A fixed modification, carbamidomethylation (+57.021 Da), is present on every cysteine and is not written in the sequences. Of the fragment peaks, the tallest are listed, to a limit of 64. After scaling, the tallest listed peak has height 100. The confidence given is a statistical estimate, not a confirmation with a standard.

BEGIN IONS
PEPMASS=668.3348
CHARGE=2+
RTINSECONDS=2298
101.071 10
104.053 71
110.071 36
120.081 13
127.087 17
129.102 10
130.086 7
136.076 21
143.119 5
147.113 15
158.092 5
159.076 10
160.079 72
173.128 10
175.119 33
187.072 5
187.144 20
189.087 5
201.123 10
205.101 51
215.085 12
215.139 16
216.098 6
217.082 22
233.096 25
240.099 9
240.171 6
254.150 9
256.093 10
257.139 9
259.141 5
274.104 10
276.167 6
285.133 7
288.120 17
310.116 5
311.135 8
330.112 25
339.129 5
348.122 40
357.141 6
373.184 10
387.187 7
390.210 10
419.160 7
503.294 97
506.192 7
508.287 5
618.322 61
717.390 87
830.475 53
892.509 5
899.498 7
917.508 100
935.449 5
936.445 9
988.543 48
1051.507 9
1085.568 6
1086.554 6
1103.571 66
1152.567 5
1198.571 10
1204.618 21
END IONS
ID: MTDASLVDLNTR (99%)
Mods: none
Bond coverage: 11 of 11
Protein: Mitochondrial amidoxime reducing component 2 (MTARC2, Q969Z3)
Position in protein: 215-226
Precursor neutral mass: 1334.655 Da
Fragment annotation:
175.119 → y1
276.167 → y2
390.210 → y3
503.294 → y4
618.322 → y5
717.390 → y6
830.475 → y7
917.508 → y8
988.543 → y9
1103.571 → y10
1204.618 → y11
233.096 → b2
348.122 → b3
419.160 → b4
506.192 → b5
158.092 → y1-NH3
259.141 → y2-NH3
373.184 → y3-NH3
899.498 → y8-H2O
1085.568 → y10-H2O
1086.554 → y10-NH3
215.085 → b2-H2O
330.112 → b3-H2O
205.101 → a2
159.076 → internal-AS
173.128 → internal-SL-CO
187.072 → internal-DA
189.087 → internal-TD-CO
201.123 → internal-SL
216.098 → internal-NT
217.082 → internal-TD
256.093 → internal-DAS-H2O
274.104 → internal-DAS
288.120 → internal-TDA
387.187 → internal-DASL
104.053 → immonium M

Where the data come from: In terms of species, the sample is from Homo sapiens. Sample details: clinical group: histologically normal; time: adult; material: kidney; extract: basic reversed-phase peptide fractionation; method: basic reversed-phase fractionation, LTQ Orbitrap Velos; fraction: 07. Dissociation method: HCD.